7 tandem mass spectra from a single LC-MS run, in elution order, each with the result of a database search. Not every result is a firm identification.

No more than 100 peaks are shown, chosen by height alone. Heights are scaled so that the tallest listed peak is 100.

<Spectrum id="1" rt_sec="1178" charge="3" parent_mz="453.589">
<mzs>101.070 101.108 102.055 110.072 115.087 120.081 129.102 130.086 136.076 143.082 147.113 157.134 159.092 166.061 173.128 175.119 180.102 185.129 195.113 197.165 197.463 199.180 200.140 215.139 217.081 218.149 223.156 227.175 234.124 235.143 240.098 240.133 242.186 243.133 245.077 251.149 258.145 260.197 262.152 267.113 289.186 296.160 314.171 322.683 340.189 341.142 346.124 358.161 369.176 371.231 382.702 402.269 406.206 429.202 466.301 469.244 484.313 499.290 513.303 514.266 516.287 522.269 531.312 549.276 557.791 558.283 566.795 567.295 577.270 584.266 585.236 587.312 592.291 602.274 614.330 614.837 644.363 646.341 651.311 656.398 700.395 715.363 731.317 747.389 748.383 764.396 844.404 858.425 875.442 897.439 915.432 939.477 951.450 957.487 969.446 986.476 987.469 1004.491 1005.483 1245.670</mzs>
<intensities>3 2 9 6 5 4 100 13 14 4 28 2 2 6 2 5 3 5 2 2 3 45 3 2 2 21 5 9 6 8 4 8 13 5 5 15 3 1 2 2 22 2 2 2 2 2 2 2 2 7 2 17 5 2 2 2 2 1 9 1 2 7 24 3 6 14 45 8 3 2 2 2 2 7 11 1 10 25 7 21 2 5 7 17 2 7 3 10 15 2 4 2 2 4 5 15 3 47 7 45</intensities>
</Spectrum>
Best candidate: LLKEQTDELAAK, 0.99
Modifications: none; Chemical formula: C59H103N15O21; Calculated monoisotopic mass: 1357.7453 Da; From protein: Malate synthase (SMACR_05223, A0A8S8ZTF3)
What each peak is:
mz,ion
101.070,imm(Q)
101.108,imm(K)
102.055,imm(E)
115.087,internal AA-CO
129.102,y1-H2O
130.086,y1-NH3
143.082,internal AA
147.113,y1
157.134,internal LA-CO
185.129,internal LA
199.180,a2
200.140,y2-H2O
215.139,internal EL-CO
217.081,internal TD
218.149,y2
227.175,b2
240.133,internal KE-H2O
242.186,internal LK
243.133,internal EL
245.077,internal DE
258.145,internal KE
289.186,y3
296.160,internal ELA-H2O
314.171,internal ELA
346.124,internal TDE
358.161,internal DEL
371.231,internal LKE
402.269,y4
466.301,b4-H2O
484.313,b4
499.290,internal LKEQ
513.303,y5-H2O
531.312,y5
557.791,y10-H2O++
558.283,y10-NH3++
566.795,y10++
567.295,y10++ 13C
614.330,y11-H2O++
614.837,y11-H2O++ 13C
646.341,y6
747.389,y7
858.425,y8-NH3
875.442,y8
939.477,b8-H2O
957.487,b8
986.476,y9-H2O
1004.491,y9
1245.670,y11

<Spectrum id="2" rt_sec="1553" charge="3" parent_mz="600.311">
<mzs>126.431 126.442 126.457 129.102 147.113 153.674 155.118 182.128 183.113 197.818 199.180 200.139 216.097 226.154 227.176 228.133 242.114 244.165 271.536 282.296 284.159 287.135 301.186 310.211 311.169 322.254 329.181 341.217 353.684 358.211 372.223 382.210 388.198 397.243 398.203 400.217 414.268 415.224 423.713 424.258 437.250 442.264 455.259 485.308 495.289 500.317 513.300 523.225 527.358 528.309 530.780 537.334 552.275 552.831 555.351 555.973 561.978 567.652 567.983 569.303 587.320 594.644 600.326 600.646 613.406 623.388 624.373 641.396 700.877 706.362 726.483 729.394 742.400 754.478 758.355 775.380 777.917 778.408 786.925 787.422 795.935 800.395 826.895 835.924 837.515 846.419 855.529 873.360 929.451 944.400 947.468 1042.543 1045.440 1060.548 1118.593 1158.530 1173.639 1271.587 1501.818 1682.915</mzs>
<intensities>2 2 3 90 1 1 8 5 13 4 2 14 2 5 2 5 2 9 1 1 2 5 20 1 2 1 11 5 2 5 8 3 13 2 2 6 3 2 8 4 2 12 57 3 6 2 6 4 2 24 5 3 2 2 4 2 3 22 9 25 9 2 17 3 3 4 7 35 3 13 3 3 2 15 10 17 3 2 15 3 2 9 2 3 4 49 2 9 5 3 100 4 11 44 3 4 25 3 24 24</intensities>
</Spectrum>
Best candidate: VALNGNHLSNDGAFIEK, 0.50
What each peak is:
mz,ion
129.102,y1-H2O
147.113,y1
353.684,b7++
437.250,b5-H2O
455.259,b5
552.275,b6-NH3
569.303,b6
706.362,b7
758.355,y14++
826.895,b16++

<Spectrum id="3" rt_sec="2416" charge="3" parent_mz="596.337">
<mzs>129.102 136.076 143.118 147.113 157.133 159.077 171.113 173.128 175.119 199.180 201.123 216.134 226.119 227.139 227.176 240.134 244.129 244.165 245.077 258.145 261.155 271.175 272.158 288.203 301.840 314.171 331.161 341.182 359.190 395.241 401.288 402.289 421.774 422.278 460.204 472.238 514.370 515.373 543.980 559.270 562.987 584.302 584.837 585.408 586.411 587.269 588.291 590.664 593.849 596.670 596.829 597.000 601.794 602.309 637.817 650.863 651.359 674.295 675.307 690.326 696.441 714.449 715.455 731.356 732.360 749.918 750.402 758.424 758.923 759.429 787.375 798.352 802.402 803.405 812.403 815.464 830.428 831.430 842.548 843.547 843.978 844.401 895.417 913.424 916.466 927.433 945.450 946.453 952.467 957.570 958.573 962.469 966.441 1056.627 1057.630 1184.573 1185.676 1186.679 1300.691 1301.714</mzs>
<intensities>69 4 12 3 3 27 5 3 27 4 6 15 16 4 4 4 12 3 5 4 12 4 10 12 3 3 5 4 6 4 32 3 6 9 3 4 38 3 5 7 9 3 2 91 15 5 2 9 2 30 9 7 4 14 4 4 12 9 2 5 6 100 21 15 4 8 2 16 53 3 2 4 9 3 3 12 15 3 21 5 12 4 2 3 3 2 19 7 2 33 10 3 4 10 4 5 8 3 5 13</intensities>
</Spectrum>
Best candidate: TGLSKDEVDKEAILLR, 0.99
Modifications: none; Chemical formula: C77H135N21O27; Calculated monoisotopic mass: 1785.9836 Da; From protein: ethanolamine kinase (SMACR_04292, A0A8S9A210)
What each peak is:
mz,ion
143.118,internal GL-CO
159.077,b2
171.113,internal GL
173.128,internal LS-CO
175.119,y1
199.180,internal IL-CO
201.123,internal LS
216.134,internal SK
227.176,internal IL
240.134,internal KE-H2O
244.129,internal KD
244.165,a3
245.077,internal DE
258.145,internal KE
271.175,y2-NH3
272.158,b3
288.203,y2
314.171,internal EAI
331.161,internal SKD
341.182,b4-H2O
359.190,b4
401.288,y3
402.289,y3 13C
421.774,y7++
460.204,internal SKDE
472.238,internal KDEV
514.370,y4
515.373,y4 13C
584.302,b6-H2O
584.837,y10-NH3++
585.408,y5
586.411,y5 13C
590.664,p-NH3+++
601.794,b11++
602.309,b6
650.863,y11++
696.441,y6-H2O
714.449,y6
715.455,y6 13C
731.356,b7
732.360,b7 13C
749.918,y13-NH3++
750.402,b14++
758.424,y13++
812.403,b8-H2O
830.428,b8
831.430,b8 13C
842.548,y7
843.547,y7 13C
927.433,b9-H2O
945.450,b9
946.453,b9 13C
957.570,y8
958.573,y8 13C
1056.627,y9
1057.630,y9 13C
1184.573,b11-H2O
1185.676,y10
1186.679,y10 13C
1300.691,y11

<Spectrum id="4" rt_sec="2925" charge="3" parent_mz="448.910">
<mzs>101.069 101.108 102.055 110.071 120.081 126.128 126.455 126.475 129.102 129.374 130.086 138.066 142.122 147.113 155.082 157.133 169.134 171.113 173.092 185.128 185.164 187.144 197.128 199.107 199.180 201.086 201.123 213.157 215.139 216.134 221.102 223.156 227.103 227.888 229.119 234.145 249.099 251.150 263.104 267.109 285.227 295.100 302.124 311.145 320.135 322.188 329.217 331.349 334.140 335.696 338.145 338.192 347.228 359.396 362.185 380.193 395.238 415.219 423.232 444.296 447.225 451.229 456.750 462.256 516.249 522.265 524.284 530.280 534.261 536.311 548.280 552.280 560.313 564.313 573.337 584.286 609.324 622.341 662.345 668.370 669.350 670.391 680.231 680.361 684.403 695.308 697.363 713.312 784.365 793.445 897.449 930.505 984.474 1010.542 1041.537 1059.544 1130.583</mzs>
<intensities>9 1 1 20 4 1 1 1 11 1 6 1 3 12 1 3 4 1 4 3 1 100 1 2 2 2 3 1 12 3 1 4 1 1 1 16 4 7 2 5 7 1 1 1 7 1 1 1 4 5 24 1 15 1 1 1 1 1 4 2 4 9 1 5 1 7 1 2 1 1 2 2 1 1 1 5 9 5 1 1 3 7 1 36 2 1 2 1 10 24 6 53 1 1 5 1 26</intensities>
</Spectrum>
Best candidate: TLAEHLAFDLSK, 0.99
Modifications: none; Chemical formula: C61H97N15O19; Calculated monoisotopic mass: 1343.7085 Da; From protein: 20beta-hydroxysteroid dehydrogenase (SMACR_07804, A0A8S8ZKZ8)
What each peak is:
mz,ion
101.108,imm(K)
102.055,imm(E)
110.071,imm(H)
120.081,imm(F)
129.102,y1-H2O
130.086,y1-NH3
147.113,y1
157.133,internal LA-CO
173.092,internal AE-CO
185.128,internal LA
187.144,a2
197.128,b2-H2O
201.086,internal AE
201.123,internal LS
215.139,b2
216.134,y2-H2O
223.156,internal HL-CO
229.119,internal DL
234.145,y2
249.099,internal EH-H2O
251.150,internal HL
263.104,internal FD
267.109,internal EH
320.135,internal AEH-H2O
322.188,internal HLA
329.217,y3-H2O
334.140,internal AFD
338.145,internal AEH
347.228,y3
380.193,internal EHL
415.219,b4
447.225,internal LAFD
451.229,internal LAEH
456.750,y8-H2O++
462.256,y4
524.284,a5
530.280,y9++
552.280,b5
609.324,y5
622.341,y11++
662.345,y6-H2O
680.361,y6
793.445,y7
930.505,y8
1041.537,y9-H2O
1059.544,y9
1130.583,y10

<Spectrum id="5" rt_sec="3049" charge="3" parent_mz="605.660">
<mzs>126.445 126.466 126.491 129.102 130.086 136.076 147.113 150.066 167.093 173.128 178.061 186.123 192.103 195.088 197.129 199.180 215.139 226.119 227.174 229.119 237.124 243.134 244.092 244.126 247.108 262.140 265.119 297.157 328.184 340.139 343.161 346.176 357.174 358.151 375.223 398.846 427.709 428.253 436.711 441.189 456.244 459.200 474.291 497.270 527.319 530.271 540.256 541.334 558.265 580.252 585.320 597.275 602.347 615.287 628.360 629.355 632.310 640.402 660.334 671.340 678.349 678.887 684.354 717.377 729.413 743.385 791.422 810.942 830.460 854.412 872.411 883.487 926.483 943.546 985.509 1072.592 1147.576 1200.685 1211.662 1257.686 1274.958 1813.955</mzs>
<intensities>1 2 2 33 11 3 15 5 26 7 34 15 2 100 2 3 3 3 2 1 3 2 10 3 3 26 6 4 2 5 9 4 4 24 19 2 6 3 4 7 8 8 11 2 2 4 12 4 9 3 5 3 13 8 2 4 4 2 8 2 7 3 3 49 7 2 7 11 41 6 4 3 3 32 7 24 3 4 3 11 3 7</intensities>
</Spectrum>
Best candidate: GHYTVGKELIDQVLDK, 0.99
Modifications: none; Chemical formula: C81H131N21O26; Calculated monoisotopic mass: 1813.9574 Da; From protein: Tubulin alpha chain (SMACR_08161, A0A8S8ZBB6)
What each peak is:
mz,ion
129.102,y1-H2O
130.086,y1-NH3
136.076,imm(Y)
147.113,y1
167.093,a2
186.123,internal GK
195.088,b2
199.180,internal LI-CO
215.139,internal EL-CO
227.174,internal LI
229.119,internal ID
237.124,internal YT-CO
243.134,internal EL
244.092,internal DQ
244.126,y2-H2O
247.108,internal YT-H2O
262.140,y2
265.119,internal YT
328.184,internal VLD
340.139,b3-H2O
343.161,internal DQV
357.174,internal IDQ
358.151,b3
375.223,y3
427.709,b8-H2O++
428.253,internal GKEL
436.711,b8++
441.189,b4-H2O
456.244,internal IDQV
459.200,b4
474.291,y4
530.271,a5
540.256,b5-H2O
558.265,b5
585.320,y5-NH3
597.275,b6-H2O
602.347,y5
615.287,b6
629.355,y11++
671.340,b12++
678.887,y12++
717.377,y6
729.413,y13++
743.385,b7
810.942,y14++
830.460,y7
854.412,b8-H2O
943.546,y8
985.509,b9
1072.592,y9
1200.685,y10

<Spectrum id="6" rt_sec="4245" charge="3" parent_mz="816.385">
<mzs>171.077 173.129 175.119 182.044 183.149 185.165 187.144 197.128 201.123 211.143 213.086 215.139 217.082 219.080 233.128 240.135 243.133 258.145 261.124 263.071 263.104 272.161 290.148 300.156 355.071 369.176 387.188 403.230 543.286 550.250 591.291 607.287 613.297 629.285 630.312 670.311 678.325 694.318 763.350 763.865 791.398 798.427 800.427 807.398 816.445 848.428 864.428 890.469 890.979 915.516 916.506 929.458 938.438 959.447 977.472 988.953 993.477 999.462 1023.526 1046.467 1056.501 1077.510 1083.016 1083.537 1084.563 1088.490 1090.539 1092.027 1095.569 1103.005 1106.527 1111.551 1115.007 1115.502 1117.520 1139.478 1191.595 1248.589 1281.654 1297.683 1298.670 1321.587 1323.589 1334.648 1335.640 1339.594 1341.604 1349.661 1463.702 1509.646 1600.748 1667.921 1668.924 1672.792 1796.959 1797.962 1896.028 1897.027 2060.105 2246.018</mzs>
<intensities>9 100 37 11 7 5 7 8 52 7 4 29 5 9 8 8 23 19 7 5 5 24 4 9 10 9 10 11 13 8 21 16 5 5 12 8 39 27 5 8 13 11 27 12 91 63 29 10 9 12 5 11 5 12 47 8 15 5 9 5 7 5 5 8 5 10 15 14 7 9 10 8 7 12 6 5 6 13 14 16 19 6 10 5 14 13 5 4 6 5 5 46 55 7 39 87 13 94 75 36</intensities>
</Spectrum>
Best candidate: SIAADELM(+15.99)HNTGTLEGLSGMLDR, 0.90
Modifications: oxidation on M8; Chemical formula: C100H167N29O38S2; Calculated monoisotopic mass: 2446.1468 Da; From protein: Serine aminopeptidase S33 domain-containing protein (SMACR_06635, A0A8S8ZP31)
What each peak is:
mz,ion
173.129,a2
175.119,y1
201.123,b2
240.135,internal GLS-H2O
258.145,internal GLS
272.161,b3
290.148,y2
300.156,internal LEG
387.188,internal EGLS
403.230,y3
591.291,y5
670.311,b13-H2O++
678.325,y6
791.398,y7
848.428,y8
959.447,y9-H2O
977.472,y9
1056.501,y20-CH4SO++
1088.490,y20++
1090.539,y10
1115.007,y21-H2O++
1115.502,y21-NH3++
1191.595,y11
1339.594,b13-H2O
1349.661,y13
1463.702,y14
1600.748,y15

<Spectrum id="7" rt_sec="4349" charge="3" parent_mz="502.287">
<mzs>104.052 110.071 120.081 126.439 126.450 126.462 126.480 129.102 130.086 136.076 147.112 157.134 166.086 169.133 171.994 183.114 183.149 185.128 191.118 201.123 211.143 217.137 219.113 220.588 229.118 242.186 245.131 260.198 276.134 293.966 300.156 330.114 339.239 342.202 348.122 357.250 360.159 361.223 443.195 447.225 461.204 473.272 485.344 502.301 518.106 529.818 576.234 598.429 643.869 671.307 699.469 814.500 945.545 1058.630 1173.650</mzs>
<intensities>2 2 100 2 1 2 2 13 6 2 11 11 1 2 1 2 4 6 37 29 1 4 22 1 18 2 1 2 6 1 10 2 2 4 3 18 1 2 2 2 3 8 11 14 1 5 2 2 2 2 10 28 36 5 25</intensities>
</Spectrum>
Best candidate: FAIDIMDTIKPIK, 0.99
Modifications: none; Chemical formula: C70H117N15O19S; Calculated monoisotopic mass: 1503.8371 Da; From protein: ribonuclease Z (SMACR_05302, A0A8S9A0I5)
What each peak is:
mz,ion
104.052,imm(M)
120.081,imm(F)
129.102,y1-H2O
130.086,y1-NH3
147.112,y1
157.134,internal AI-CO
183.149,internal PI-CO
185.128,internal AI
191.118,a2
201.123,internal ID-CO
211.143,internal PI
217.137,internal IM-CO
219.113,b2
229.118,internal ID
242.186,y2-H2O
245.131,internal IM
260.198,y2
300.156,internal AID
330.114,internal MDT-H2O
339.239,y3-H2O
342.202,internal IDI
348.122,internal MDT
357.250,y3
360.159,internal DIM
447.225,b4
461.204,internal IMDT
473.272,y8++
485.344,y4
529.818,y9++
598.429,y5
643.869,y11++
699.469,y6
814.500,y7
945.545,y8
1058.630,y9
1173.650,y10

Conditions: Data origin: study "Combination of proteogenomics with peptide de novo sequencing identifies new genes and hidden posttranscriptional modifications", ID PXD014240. The origin of the sample is Sordaria macrospora. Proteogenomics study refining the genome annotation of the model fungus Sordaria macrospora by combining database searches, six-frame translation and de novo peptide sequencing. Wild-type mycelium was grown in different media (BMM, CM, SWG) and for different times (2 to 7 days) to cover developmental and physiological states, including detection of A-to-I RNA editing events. The sample: strain: R19027 (wild type); genotype: wild type; genome: PRJNA391581; material: mycelium; time: 7 days; medium: BMM liquid medium; method: trypsin digestion, pH 8. Digestion: trypsin.